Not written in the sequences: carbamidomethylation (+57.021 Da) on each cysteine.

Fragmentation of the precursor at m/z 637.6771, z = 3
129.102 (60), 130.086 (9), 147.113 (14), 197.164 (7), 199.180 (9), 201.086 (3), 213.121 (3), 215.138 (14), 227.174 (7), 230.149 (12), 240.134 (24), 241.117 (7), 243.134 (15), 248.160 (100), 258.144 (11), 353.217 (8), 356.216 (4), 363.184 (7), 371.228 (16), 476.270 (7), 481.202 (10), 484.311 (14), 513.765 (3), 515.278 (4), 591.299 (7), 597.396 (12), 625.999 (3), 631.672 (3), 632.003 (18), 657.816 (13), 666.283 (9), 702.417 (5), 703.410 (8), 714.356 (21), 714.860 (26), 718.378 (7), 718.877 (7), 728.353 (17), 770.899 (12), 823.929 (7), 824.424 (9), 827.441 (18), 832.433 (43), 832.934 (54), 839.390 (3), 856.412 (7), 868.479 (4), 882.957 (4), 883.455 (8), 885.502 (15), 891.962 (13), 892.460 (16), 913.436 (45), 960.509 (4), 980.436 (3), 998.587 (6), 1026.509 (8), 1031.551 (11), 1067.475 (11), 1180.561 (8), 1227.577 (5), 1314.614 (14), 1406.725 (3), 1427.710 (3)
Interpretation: KELILSSNIGQHDLDTK 99%
Mods: none
Formula: C82H139N23O29
Precursor mass error: -0.8 ppm
Bonds covered: 14 of 16
Taxon: Homo sapiens
Observed mass: 1910.009 Da
Annotation: 248.16 = y2, 129.10 = y1-H2O, 832.93 = b15(2+)+i, 913.44 = y8, 832.43 = b15(2+), 714.86 = y13(2+)+i, 240.13 = b2-H2O, 714.36 = y13(2+), 827.44 = y15(2+), 632.00 = prec-NH3(3+), 728.35 = y6, 892.46 = y16(2+)+i, 371.23 = b3, 885.50 = b8, 243.13 = int. EL, 484.31 = b4, 147.11 = y1, 215.14 = int. EL-CO, 1314.61 = y12, 657.82 = y12(2+), 891.96 = y16(2+), 230.15 = a2, 597.40 = b5, 770.90 = y14(2+), 258.14 = b2, 481.20 = int. HDLD, 130.09 = y1-NH3, 199.18 = int. LI-CO, 883.46 = y16-NH3(2+), 353.22 = b3-H2O, 1026.51 = y9, 363.18 = y3, 476.27 = y4, 227.17 = int. LI, 718.88 = b13(2+)+i, 856.41 = y7, 241.12 = b2-NH3, 718.38 = b13(2+), 591.30 = y5, 998.59 = b9, 882.96 = b16(2+), 356.22 = int. ELI, 868.48 = b8-NH3, 631.67 = prec-H2O(3+), 513.77 = y9(2+), 1427.71 = y13, 839.39 = y7-NH3

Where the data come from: Sample organism: Homo sapiens. Proteins were digested with trypsin. Peptide fragmentation: HCD.